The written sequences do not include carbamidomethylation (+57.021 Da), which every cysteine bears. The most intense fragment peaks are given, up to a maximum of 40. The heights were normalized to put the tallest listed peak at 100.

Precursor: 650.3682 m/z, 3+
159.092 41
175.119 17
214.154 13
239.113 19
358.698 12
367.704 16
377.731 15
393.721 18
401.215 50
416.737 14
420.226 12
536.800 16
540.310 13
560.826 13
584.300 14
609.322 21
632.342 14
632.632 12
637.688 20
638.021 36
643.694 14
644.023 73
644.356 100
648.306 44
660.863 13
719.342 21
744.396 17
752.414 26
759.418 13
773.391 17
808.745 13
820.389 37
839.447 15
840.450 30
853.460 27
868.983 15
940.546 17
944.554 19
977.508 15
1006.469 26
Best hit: no reliable match
Neutral mass: 1948.083 Da

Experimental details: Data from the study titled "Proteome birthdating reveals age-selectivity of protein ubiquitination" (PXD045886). The sample material stems from Homo sapiens. Experimental condition: treatment: vehicle (DMSO). Proteins were cut into peptides with trypsin. The peptide ions were fragmented by HCD; the mass spectrometer was Orbitrap Fusion Lumos.